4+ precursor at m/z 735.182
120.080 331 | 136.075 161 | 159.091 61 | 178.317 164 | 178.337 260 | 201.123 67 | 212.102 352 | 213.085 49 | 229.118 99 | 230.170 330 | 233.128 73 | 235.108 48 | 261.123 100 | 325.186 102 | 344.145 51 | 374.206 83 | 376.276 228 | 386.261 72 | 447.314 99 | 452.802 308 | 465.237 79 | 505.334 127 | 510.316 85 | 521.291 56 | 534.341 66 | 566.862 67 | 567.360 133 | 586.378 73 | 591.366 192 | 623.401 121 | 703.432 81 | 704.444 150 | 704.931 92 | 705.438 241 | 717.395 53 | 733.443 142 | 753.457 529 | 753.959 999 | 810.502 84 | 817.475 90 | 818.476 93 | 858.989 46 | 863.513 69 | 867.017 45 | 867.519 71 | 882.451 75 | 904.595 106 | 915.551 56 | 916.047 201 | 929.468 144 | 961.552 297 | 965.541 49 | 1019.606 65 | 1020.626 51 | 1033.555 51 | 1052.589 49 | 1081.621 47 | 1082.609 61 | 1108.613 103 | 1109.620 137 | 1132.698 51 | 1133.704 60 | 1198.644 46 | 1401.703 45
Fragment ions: 376.276 y1 +K(tmt), 904.595 y4 +GK(tmt)N, 452.802 y4^2, 510.316 y5^2 +D, 1132.698 y6 +L, 566.862 y6^2, 623.401 y7^2 +L, 704.931 y8^2 +Y, 753.457 y9^2 +P, 867.017 y11^2 +NL, 915.551 y12^2 +P, 505.334 b2 +FK(tmt), 733.443 b4 +LD, 961.552 b6 +LD, 1108.613 b7 +F, 325.186 int. PNL, 344.145 int. DLD, 374.206 int. LPY, 586.378 int. K(tmt)LD, 120.080 immonium F, 136.075 immonium Y, 230.170 cleaved tag, 867.519 y11^2+i, 1109.620 b7+i, 1133.704 y6+i
First choice: FK(tmt)LDLDFPNLPYLLDGK(tmt)NK(tmt) (very high, 99%)
Calculated mass: 2936.6984 Da; Share of listed intensity explained: 44%; Cleavages seen: 12 of 18; Protein: Glutathione S-transferase Mu 3 (GSTM3, P21266); Taxon: Homo sapiens; Measured neutral mass: 2936.699 Da; Order not shown by the fragments: F1-K2, L3-D4, L5-D6, N9-L10, G16-N18

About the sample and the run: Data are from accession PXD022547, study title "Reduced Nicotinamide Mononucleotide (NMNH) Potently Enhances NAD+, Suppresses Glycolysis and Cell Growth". Sampled organism(s): Homo sapiens. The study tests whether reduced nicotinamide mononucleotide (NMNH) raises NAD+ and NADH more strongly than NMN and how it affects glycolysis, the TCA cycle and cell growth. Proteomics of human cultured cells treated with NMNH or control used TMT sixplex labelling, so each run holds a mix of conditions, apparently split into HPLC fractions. Proteins extracted in 8 M urea, reduced, alkylated, trypsin digested 14 h, TMT sixplex labelled, pooled, desalted, HPLC fractionated; nano-LC-MS/MS on Orbitrap Fusion Lumos in data-dependent acquisition. The sample: material: cultured cells. The peptides come from proteins digested with trypsin. Data were collected with HCD fragmentation on Orbitrap Fusion Lumos.